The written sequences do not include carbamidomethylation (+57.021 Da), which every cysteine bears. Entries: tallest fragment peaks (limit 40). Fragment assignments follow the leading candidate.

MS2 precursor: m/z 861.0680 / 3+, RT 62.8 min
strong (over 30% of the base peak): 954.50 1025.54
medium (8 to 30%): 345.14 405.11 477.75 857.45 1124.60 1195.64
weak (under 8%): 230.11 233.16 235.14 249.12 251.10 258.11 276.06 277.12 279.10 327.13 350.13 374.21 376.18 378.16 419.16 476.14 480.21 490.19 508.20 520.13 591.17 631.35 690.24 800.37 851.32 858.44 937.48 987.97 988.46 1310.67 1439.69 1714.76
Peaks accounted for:
y(8) 954.50
y(9) 1025.54
y(10) 1124.60
y(7) 857.45
b(4) 345.14
y(11) 1195.64
y(8)(2+) 477.75
int. DCE 405.11
y(12) 1310.67
int. DY-CO 251.10
int. ADY 350.13
b(3) 230.11
y(5) 631.35
b(5) 508.20
b(5)-H2O 490.19
y(8)-NH3 937.48
b(4)-H2O 327.13
int. DY 279.10
int. CEDA 476.14
y(17)(2+) 987.97
y(3) 374.21
int. DCED 520.13
int. DC 276.06
a(5) 480.21
y(15) 1714.76
y(14)(2+) 800.37
int. EQ 258.11
y(13) 1439.69
int. FLD 376.18
int. DYV 378.16
Top hit: SAADYVFLDCEDAVAPPEKEQAR
Confidence in the match: very strong, 99%
Formula: C111H169N29O40S | Theoretical neutral mass: 2580.1802 Da | Precursor mass error: +0.8 ppm | Bonds covered: 15 of 22 | Order taken from the database: S1-A3, F7-L8, P17-E18, K19-E20, Q21-R23

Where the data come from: The sample was prepared from Hyphomicrobium sp. MC8b. Cell pellets lysed in LDS buffer with bead beating; short SDS-PAGE, single gel band in-gel trypsin digestion; nanoLC C18 90-min gradient on Q Exactive HF, Top20 data-dependent HCD, label-free quantification. Conditions of this sample: strain: MC8b; material: cells; medium: mineral minimal medium; time: exponential phase; genome: PRJEB40967. Protein digestion was performed with trypsin. The peptides were measured on Q Exactive HF.